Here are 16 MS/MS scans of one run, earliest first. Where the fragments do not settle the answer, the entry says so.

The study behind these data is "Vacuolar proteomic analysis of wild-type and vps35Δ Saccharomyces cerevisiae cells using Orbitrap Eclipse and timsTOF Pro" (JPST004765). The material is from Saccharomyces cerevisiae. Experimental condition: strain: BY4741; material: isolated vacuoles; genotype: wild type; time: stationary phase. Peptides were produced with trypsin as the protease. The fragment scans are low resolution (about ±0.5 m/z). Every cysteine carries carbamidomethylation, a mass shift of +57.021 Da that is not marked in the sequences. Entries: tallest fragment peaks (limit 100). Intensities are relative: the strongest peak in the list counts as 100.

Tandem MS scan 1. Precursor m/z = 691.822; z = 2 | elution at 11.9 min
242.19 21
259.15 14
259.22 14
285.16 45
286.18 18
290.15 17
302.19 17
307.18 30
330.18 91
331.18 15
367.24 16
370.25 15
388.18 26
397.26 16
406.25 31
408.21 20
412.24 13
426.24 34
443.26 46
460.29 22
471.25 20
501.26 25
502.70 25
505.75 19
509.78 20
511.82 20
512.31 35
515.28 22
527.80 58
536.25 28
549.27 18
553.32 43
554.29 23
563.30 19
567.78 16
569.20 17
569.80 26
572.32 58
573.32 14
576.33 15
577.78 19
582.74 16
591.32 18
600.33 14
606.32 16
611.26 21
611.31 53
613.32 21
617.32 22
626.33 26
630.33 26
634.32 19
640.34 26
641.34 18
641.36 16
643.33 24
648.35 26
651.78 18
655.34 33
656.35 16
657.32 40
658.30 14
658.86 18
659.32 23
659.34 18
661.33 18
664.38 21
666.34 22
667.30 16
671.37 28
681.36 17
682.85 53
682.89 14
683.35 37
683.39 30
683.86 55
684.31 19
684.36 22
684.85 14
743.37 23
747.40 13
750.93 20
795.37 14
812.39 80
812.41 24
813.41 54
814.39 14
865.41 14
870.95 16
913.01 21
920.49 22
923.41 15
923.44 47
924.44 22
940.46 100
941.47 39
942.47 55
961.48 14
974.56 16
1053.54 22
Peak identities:
307.18: y2 +CK
406.25: y3 +V
553.32: y4 +F
640.34: y5 +S
812.39: y7 +GD
940.46: y8 +Q
1053.54: y9 +I
259.22: b3 +SNG
330.18: b4 +A
443.26: b5 +I
743.37: b8 +QGD
290.15: y2-NH3
536.25: y4-NH3
795.37: y7-NH3
923.41: y8-NH3
242.19: b3-NH3
426.24: b5-NH3
611.31: b7-NH3
302.19: a4
682.85: parent-H2O++
941.47: y8 isotope
Interpretation: SNGAIQGDSFVCK, very strong
PTMs: only the fixed ones | Species: Saccharomyces cerevisiae

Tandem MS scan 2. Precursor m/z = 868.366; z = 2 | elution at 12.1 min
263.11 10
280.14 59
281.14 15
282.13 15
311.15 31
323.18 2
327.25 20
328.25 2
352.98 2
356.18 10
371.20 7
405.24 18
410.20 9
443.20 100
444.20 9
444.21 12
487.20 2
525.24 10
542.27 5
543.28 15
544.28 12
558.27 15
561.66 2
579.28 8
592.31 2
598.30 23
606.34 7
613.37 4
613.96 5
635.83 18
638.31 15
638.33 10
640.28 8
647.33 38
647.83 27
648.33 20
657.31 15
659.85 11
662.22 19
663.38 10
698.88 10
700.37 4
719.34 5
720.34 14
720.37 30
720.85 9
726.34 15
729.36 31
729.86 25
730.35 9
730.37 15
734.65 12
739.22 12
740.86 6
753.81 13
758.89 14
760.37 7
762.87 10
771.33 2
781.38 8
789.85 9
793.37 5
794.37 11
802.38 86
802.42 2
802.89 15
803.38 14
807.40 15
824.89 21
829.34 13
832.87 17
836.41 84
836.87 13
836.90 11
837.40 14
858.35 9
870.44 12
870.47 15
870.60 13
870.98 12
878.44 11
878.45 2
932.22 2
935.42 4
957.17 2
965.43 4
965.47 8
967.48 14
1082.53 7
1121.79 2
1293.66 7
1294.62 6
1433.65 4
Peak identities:
280.14: y2 +M(+15.99)N
443.20: y3 +Y
542.27: y4 +V
771.33: y6 +DN
858.35: y7 +S
720.37: b6
807.40: b7 +S
878.44: b8 +A
965.47: b9 +S
1293.66: b12 +DNV
647.33: b12++
802.38: b14++ +YM(+15.99)
263.11: y2-NH3
525.24: y4-NH3
638.31: y5-H2O
1433.65: y12-NH3
444.20: y3 isotope
Interpretation: DGLRYDSASDNVYM(+15.99)N, very strong
PTMs: oxidation on M14 | Species: Saccharomyces cerevisiae

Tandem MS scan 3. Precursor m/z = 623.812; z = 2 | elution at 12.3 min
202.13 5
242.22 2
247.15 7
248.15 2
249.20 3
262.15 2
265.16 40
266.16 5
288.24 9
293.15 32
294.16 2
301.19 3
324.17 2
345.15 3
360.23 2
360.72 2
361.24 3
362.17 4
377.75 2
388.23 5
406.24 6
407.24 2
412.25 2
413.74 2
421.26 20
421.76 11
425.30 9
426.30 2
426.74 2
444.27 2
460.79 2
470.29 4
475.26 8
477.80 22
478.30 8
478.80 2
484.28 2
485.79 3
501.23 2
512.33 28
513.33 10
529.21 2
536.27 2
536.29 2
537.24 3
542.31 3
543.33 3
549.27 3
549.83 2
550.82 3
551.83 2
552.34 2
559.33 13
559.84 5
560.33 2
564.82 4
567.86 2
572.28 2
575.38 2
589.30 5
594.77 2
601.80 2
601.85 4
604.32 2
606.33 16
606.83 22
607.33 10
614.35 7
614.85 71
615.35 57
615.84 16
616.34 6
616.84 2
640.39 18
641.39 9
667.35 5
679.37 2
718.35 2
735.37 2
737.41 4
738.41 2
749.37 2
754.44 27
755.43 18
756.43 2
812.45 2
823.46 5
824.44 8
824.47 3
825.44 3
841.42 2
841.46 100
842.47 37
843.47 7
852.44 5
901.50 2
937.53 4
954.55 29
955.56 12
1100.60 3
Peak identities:
288.24: y2 +LR
425.30: y3 +H
512.33: y4 +S
640.39: y5 +Q
754.44: y6 +N
841.46: y7 +S
421.26: y7++
954.55: y8 +I
477.80: y8++
559.33: y9++ +Y
293.15: b2 +EY
406.24: b3 +I
607.33: b5 +SN
735.37: b6 +Q
737.41: y6-NH3
823.46: y7-H2O
824.44: y7-NH3
937.53: y8-NH3
1100.60: y9-NH3
388.23: b3-H2O
475.26: b4-H2O
589.30: b5-H2O
265.16: a2
614.85: parent-H2O++
426.30: y3 isotope
513.33: y4 isotope
641.39: y5 isotope
738.41: y6-NH3 isotope
842.47: y7 isotope
955.56: y8 isotope
Interpretation: EYISNQSHLR, very strong
PTMs: none | Species: Saccharomyces cerevisiae

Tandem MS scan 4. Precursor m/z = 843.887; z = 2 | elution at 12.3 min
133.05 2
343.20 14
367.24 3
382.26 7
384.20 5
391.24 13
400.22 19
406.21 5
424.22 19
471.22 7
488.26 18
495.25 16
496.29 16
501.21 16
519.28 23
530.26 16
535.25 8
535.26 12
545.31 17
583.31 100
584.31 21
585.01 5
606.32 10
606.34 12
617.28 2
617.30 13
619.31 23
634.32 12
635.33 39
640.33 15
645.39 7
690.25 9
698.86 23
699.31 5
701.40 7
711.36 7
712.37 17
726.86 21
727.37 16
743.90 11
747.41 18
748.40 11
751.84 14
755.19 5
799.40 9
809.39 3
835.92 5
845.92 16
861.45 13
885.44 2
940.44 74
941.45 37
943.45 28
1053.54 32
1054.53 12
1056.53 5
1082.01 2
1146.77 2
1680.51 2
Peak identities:
496.29: y4
583.31: y5 +S
711.36: y6 +Q
940.44: y8 +ND
1053.54: y9 +I
726.86: y13++
406.21: b4
535.26: b5 +E
634.32: b6 +V
747.41: b7 +I
861.45: b8 +N
809.39: y7-NH3
617.30: b6-NH3
606.34: a6
584.31: y5 isotope
748.40: b7 isotope
941.45: y8 isotope
1054.53: y9 isotope
Interpretation: FSGNEVINDQSDYAK, very strong
PTMs: none | Species: Saccharomyces cerevisiae

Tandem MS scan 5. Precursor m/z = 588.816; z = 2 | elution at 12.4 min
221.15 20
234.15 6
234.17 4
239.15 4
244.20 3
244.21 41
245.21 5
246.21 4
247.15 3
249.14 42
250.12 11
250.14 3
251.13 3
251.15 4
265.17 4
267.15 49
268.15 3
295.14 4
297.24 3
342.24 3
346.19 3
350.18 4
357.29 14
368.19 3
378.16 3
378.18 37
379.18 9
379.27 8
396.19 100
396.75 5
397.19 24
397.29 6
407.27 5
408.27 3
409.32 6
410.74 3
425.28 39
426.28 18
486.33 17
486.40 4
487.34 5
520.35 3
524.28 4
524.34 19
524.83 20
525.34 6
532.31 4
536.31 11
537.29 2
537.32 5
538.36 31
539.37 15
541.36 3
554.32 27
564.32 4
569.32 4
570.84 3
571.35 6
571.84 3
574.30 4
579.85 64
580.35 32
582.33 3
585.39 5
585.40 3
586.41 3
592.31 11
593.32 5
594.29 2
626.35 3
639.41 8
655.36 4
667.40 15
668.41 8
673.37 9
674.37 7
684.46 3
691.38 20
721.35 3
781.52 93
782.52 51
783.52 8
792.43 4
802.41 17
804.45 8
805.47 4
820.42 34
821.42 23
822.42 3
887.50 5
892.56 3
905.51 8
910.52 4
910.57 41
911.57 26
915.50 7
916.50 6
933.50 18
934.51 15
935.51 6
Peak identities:
244.21: y2 +PK
357.29: y3 +I
486.33: y4 +E
585.39: y5 +V
684.46: y6 +V
781.52: y7 +P
910.57: y8 +E
524.34: y9++ +H
267.15: b2 +EH
396.19: b3 +E
592.31: b5 +PV
691.38: b6 +V
820.42: b7 +E
933.50: b8 +I
667.40: y6-NH3
892.56: y8-H2O
249.14: b2-H2O
378.18: b3-H2O
574.30: b5-H2O
673.37: b6-H2O
802.41: b7-H2O
915.50: b8-H2O
239.15: a2
368.19: a3
579.85: parent-H2O++
379.18: b3-H2O isotope
593.32: b5 isotope
668.41: y6-NH3 isotope
782.52: y7 isotope
821.42: b7 isotope
911.57: y8 isotope
Interpretation: EHEPVVEIPK, very strong
PTMs: none

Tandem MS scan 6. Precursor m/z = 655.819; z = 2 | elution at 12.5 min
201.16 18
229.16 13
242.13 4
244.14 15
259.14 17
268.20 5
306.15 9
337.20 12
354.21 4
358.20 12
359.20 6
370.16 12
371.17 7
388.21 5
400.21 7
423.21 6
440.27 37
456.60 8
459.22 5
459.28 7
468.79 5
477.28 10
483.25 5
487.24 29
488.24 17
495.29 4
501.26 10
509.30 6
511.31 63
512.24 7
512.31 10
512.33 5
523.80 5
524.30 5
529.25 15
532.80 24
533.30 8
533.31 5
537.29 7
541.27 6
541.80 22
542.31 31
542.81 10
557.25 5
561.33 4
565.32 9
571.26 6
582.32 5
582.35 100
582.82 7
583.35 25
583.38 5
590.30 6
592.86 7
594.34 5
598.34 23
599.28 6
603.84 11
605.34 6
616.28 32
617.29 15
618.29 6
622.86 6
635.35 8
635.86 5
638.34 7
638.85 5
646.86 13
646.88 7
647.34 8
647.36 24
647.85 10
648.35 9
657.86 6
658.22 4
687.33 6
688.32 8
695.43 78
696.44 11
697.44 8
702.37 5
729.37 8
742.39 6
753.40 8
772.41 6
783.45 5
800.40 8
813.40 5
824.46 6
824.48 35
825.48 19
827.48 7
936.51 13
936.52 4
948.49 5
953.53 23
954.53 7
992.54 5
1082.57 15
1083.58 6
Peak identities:
440.27: y3 +HQR
511.31: y4 +A
582.35: y5 +A
695.43: y6 +L
824.48: y7 +E
953.53: y8 +E
477.28: y8++
1082.57: y9 +E
541.80: y9++
229.16: b2 +DI
358.20: b3 +E
487.24: b4 +E
616.28: b5 +E
729.37: b6 +L
800.40: b7 +A
423.21: y3-NH3
565.32: y5-NH3
936.51: y8-NH3
201.16: a2
459.28: a4
772.41: a7
598.34: y10++ or b5-H2O
646.86: parent-H2O++
512.24: y4 isotope
617.29: b5 isotope
696.44: y6 isotope
825.48: y7 isotope
954.53: y8 isotope
1083.58: y9 isotope
Interpretation: DIEEELAAHQR, very strong
PTMs: none | Species: Saccharomyces cerevisiae

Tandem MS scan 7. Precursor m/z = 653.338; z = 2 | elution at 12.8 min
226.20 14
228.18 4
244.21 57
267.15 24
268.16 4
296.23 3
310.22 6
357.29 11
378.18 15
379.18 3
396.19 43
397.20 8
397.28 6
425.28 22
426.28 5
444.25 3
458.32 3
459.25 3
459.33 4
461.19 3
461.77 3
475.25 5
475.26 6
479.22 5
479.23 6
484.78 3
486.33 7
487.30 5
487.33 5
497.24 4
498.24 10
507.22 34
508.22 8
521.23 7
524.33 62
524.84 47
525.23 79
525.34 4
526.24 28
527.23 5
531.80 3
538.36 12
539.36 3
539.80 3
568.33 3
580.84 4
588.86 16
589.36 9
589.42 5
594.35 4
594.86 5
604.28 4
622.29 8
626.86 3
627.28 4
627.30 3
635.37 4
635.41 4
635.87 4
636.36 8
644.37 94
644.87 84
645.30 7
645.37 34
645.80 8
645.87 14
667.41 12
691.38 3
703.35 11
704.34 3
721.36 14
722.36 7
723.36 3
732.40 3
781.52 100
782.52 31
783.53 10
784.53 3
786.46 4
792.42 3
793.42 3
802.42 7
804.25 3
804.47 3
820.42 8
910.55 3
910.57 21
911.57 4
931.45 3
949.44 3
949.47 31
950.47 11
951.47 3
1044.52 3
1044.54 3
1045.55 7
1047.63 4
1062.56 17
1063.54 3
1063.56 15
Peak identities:
244.21: y2 +PK
357.29: y3 +I
486.33: y4 +E
781.52: y7 +PVV
910.57: y8 +E
1047.63: y9 +H
524.33: y9++
588.86: y10++ +E
396.19: b3 +EEH
525.23: b4 +E
622.29: b5 +P
721.36: b6 +V
820.42: b7 +V
949.47: b8 +E
1062.56: b9 +I
226.20: y2-H2O
568.33: y5-NH3
667.41: y6-NH3
378.18: b3-H2O
507.22: b4-H2O
604.28: b5-H2O
703.35: b6-H2O
802.42: b7-H2O
931.45: b8-H2O
1044.52: b9-H2O
497.24: a4
644.37: parent-H2O++
397.20: b3 isotope
508.22: b4-H2O isotope
704.34: b6-H2O isotope
722.36: b6 isotope
782.52: y7 isotope
911.57: y8 isotope
950.47: b8 isotope
1063.54: b9 isotope
Interpretation: EEHEPVVEIPK, very strong
PTMs: none

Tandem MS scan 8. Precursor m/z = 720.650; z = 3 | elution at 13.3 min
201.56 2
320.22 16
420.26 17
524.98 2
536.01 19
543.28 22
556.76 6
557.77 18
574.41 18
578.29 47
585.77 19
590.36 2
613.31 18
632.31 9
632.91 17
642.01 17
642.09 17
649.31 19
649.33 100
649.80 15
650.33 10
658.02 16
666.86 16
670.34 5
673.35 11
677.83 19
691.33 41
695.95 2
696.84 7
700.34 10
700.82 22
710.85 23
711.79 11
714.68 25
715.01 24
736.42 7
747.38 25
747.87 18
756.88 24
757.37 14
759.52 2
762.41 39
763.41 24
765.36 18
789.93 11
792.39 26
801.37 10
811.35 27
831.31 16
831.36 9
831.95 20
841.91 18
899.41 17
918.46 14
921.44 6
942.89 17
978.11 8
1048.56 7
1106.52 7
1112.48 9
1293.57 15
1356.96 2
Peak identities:
578.29: y6
649.33: y7 +A
762.41: y8 +I
1048.56: y12
524.98: y12++
590.36: y19+++
1112.48: b10
556.76: b10++
921.44: b19++
632.31: y7-NH3
747.38: b15-H2O++
801.37: a8
811.35: b8-H2O or b17-H2O++
714.68: parent-H2O+++
763.41: y8 isotope
Interpretation: M(+15.99)DEVHGGSPWGAGTIAGSDGSR, weak

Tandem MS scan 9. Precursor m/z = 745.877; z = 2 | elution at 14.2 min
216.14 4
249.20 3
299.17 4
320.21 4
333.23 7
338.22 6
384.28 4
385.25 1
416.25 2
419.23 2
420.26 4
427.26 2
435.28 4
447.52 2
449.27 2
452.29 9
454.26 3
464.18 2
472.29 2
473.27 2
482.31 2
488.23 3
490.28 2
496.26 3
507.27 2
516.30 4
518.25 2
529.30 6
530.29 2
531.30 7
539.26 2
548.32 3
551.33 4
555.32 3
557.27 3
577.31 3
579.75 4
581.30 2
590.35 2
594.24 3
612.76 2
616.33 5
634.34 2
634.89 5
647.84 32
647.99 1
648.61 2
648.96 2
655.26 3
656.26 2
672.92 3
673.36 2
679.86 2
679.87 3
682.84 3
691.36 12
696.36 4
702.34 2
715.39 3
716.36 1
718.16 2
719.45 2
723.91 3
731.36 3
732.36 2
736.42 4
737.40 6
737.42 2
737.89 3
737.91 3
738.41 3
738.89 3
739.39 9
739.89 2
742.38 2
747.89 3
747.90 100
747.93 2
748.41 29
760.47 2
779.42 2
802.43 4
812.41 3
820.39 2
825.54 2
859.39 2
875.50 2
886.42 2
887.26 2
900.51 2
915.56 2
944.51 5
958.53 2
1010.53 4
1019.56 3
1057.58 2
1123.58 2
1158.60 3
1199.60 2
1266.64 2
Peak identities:
333.23: y2 +WK
548.32: y4 +NT
875.50: y7 +DVL
1019.56: y9 +GS
529.30: b5
616.33: b6 +S
731.36: b7 +D
1158.60: b11
416.25: y3-H2O
531.30: y4-NH3
944.51: y8-H2O
454.26: b4-H2O
812.41: b8-H2O
732.36: b7 isotope
Interpretation: KVDEGSDVLNTWK, strong
PTMs: none | Species: Saccharomyces cerevisiae

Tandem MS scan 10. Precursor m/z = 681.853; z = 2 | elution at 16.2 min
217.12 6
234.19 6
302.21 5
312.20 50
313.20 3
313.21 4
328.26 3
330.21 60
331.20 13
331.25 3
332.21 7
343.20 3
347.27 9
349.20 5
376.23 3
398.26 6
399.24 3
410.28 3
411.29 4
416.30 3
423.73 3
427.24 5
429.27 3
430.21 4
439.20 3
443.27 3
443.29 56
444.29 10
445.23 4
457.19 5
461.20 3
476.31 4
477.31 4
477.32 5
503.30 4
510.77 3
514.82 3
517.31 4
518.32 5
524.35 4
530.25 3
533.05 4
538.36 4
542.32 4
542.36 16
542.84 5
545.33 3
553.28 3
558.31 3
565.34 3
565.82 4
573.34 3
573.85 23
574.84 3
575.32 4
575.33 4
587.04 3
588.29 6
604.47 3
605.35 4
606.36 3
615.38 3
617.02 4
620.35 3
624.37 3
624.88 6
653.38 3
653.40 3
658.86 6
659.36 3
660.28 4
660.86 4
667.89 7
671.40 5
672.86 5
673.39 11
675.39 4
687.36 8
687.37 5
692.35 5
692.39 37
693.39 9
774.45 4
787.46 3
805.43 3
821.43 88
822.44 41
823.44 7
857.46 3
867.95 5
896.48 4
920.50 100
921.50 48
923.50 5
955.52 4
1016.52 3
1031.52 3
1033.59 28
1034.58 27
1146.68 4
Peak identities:
234.19: y2 +SK
347.27: y3 +L
476.31: y4 +E
605.35: y5 +E
692.39: y6 +S
821.43: y7 +E
920.50: y8 +V
1033.59: y9 +I
1146.68: y10 +L
573.85: y10++
330.21: b3 +DTL
443.29: b4 +I
542.36: b5 +V
671.40: b6 +E
588.29: y5-NH3
675.39: y6-NH3
312.20: b3-H2O
524.35: b5-H2O
653.38: b6-H2O
302.21: a3
444.29: b4 isotope
693.39: y6 isotope
822.44: y7 isotope
921.50: y8 isotope
Interpretation: DTLIVESEELSK, very strong
PTMs: none | Species: Saccharomyces cerevisiae

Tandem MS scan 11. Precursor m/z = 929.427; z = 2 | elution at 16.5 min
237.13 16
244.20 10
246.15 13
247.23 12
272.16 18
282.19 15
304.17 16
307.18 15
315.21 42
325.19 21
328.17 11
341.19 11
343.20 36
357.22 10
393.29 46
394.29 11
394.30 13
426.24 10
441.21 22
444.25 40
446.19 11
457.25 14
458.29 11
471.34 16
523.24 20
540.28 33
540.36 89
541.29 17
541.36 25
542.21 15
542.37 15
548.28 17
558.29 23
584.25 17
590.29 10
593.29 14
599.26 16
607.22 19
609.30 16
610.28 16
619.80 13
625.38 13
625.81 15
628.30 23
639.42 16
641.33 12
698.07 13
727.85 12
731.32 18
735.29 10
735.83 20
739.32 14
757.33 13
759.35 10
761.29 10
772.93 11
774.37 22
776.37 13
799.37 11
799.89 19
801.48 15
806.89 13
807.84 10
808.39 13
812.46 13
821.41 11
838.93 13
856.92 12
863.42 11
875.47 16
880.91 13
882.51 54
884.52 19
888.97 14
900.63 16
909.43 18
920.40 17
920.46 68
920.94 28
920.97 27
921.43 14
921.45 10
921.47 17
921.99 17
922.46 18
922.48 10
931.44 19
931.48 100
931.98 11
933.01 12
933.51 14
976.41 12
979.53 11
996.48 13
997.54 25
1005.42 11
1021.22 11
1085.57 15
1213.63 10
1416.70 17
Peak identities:
246.15: y2 +VK
393.29: y3 +F
540.36: y4 +F
639.42: y5 +V
882.51: y7 +NE
997.54: y8 +D
1213.63: y10 +ES
880.91: y16++
272.16: b3 +PSS
343.20: b4 +A
444.25: b5 +T
558.29: b6 +N
774.37: b8 +SE
976.41: b10 +SD
979.53: y8-H2O
325.19: b4-H2O
426.24: b5-H2O
628.30: b7-NH3
757.33: b8-NH3
244.20: a3
315.21: a4
920.46: parent-H2O++
394.29: y3 isotope
Interpretation: PSSATNSESDNEVFFVK, very strong
PTMs: none | Species: Saccharomyces cerevisiae

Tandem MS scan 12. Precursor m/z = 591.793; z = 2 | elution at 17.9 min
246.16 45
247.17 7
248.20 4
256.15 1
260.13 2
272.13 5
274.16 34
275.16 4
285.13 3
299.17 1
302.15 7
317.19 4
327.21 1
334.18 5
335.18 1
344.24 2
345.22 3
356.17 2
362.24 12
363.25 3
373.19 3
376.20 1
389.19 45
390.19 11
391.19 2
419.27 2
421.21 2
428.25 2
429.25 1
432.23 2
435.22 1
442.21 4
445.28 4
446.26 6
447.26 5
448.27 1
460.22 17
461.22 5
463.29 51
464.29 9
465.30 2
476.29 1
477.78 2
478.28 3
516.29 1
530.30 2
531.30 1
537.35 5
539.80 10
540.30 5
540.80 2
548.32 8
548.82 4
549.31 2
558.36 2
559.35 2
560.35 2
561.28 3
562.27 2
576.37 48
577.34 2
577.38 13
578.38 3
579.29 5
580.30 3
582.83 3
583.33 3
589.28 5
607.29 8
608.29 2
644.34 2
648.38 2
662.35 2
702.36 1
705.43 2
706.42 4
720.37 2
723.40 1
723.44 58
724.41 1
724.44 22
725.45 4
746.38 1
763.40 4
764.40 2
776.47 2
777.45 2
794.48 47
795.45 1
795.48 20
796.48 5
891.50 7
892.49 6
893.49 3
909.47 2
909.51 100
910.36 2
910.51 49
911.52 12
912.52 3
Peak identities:
248.20: y2 +TK
362.24: y3 +N
463.29: y4 +T
576.37: y5 +I
723.44: y6 +F
794.48: y7 +A
909.51: y8 +D
274.16: b2 +SW
389.19: b3 +D
460.22: b4 +A
607.29: b5 +F
720.37: b6 +I
344.24: y3-H2O
345.22: y3-NH3
445.28: y4-H2O
558.36: y5-H2O
559.35: y5-NH3
705.43: y6-H2O
706.42: y6-NH3
777.45: y7-NH3
891.50: y8-H2O
442.21: b4-H2O
589.28: b5-H2O
246.16: a2
579.29: a5
363.25: y3 isotope
390.19: b3 isotope
461.22: b4 isotope
464.29: y4 isotope
577.34: y5 isotope
608.29: b5 isotope
724.41: y6 isotope
795.45: y7 isotope
910.36: y8 isotope
Interpretation: SWDAFITNTK, very strong
PTMs: none | Species: Saccharomyces cerevisiae

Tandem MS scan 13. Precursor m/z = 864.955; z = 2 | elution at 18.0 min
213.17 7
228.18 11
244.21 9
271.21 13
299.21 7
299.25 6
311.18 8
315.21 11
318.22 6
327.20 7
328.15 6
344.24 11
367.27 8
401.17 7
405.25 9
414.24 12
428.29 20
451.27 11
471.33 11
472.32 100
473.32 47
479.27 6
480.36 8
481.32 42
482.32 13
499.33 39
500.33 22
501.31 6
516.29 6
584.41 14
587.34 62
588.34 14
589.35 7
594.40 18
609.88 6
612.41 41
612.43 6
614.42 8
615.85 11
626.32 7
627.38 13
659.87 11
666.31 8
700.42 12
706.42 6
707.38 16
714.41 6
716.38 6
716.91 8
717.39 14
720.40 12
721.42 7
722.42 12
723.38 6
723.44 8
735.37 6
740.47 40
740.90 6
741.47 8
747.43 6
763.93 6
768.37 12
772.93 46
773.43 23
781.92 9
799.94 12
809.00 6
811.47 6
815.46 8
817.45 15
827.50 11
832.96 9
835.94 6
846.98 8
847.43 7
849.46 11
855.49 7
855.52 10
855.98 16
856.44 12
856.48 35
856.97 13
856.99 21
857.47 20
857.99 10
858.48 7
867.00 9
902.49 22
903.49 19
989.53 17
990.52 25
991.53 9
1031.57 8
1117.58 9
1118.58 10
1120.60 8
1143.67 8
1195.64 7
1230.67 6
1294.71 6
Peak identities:
472.32: y4
587.34: y5 +D
700.42: y6 +I
815.46: y7 +D
902.49: y8 +S
989.53: y9 +S
1117.58: y10 +Q
1230.67: y11 +L
615.85: y11++
716.38: y13++ +NS
772.93: y14++ +L
499.33: b5
612.41: b6 +L
740.47: b7 +Q
827.50: b8 +S
481.32: b5-H2O
594.40: b6-H2O
722.42: b7-H2O
471.33: a5
584.41: a6
855.98: parent-H2O++
588.34: y5 isotope
Interpretation: IALNSLQSSDIDPDLK, very strong
PTMs: none | Species: Saccharomyces cerevisiae

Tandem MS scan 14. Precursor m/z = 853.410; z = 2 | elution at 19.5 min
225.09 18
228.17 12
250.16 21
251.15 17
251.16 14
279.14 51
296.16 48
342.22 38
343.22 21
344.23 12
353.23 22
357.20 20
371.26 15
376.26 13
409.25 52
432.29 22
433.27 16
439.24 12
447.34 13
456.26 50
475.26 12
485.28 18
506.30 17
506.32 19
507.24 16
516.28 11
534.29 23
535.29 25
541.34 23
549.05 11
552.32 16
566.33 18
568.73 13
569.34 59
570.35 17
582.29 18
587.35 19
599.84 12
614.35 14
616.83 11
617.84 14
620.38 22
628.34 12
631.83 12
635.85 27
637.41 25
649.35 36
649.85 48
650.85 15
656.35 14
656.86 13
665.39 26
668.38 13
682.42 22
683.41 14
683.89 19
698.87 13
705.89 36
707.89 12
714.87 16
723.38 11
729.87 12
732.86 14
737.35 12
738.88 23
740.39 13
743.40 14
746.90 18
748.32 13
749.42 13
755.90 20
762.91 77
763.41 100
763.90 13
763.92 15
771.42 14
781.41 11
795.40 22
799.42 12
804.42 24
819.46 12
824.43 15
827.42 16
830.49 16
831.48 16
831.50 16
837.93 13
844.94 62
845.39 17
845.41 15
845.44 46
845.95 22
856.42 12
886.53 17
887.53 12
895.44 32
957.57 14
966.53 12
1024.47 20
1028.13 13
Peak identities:
296.16: y2 +NY
409.25: y3 +I
895.44: y7
1024.47: y8 +E
342.22: b3 +VNQ
456.26: b4 +N
569.34: b5 +L
682.42: b6 +L
649.35: b11++
705.89: b12++ +I
762.91: b13++ +N
279.14: y2-NH3
439.24: b4-NH3
552.32: b5-NH3
665.39: b6-NH3
541.34: a5
570.35: b5 isotope
Interpretation: VNQNLLEDHSFINY, very strong
PTMs: none | Species: Saccharomyces cerevisiae

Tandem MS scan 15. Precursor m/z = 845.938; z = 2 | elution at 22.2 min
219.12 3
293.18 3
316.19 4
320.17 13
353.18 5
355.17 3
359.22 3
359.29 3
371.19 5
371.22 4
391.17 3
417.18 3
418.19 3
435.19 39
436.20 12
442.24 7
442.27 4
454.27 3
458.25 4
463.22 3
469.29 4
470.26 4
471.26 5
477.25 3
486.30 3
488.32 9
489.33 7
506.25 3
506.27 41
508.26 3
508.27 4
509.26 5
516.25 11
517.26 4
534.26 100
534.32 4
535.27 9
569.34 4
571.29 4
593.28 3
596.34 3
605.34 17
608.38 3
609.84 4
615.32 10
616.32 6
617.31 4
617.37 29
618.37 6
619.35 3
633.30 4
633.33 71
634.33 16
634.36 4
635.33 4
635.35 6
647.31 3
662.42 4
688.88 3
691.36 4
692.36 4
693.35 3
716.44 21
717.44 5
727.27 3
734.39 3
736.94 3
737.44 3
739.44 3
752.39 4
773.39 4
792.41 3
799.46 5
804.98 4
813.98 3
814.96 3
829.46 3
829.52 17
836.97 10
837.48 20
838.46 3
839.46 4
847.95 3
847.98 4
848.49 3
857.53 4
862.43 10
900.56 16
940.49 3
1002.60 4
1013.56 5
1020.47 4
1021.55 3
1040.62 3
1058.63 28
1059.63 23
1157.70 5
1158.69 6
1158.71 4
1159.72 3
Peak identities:
359.22: y3 +LAR
488.32: y4 +E
617.37: y5 +E
716.44: y6 +V
829.52: y7 +L
900.56: y8 +A
1058.63: y10 +GT
1157.70: y11 +V
219.12: b2 +M(+15.99)A
320.17: b3 +T
435.19: b4 +D
534.26: b5 +V
633.33: b6 +V
862.43: b9 +GTA
470.26: y4-H2O
471.26: y4-NH3
1040.62: y10-H2O
417.18: b4-H2O
516.25: b5-H2O
615.32: b6-H2O
773.39: b8-H2O
506.27: a5
605.34: a6
662.42: a7
836.97: parent-H2O++
436.20: b4 isotope
517.26: b5-H2O isotope
618.37: y5 isotope
634.33: b6 isotope
717.44: y6 isotope
1059.63: y10 isotope
Interpretation: M(+15.99)ATDVVGTALVEELAR, very strong
PTMs: oxidation on M1 | Species: Saccharomyces cerevisiae

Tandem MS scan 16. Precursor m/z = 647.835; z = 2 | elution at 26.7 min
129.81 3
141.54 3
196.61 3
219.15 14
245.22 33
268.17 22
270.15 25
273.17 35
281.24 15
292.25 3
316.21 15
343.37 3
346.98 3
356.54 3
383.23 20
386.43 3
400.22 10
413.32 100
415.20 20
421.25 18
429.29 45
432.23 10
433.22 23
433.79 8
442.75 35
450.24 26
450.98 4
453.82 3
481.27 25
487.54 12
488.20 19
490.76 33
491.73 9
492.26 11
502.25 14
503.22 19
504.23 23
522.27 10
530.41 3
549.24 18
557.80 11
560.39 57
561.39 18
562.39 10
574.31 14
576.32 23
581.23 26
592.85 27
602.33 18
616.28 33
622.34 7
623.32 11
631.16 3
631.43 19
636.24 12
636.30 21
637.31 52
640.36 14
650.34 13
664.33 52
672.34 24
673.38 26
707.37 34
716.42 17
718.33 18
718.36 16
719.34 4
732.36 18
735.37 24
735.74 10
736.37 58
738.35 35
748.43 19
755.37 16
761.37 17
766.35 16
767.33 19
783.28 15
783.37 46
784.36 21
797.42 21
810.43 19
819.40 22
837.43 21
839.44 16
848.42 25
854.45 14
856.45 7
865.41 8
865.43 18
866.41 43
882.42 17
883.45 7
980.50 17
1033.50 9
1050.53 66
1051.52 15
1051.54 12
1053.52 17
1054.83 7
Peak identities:
245.22: y2 +IL
316.21: y3 +A
413.32: y4 +P
560.39: y5 +F
631.43: y6 +A
664.33: b6
735.37: b7 +A
882.42: b8 +F
1050.53: b10 +PA
718.33: b7-NH3
865.43: b8-NH3
1033.50: b10-NH3
421.25: a4
522.27: a5
561.39: y5 isotope
883.45: b8 isotope
1051.52: b10 isotope
Interpretation: VDSFTNAFPAIL, weak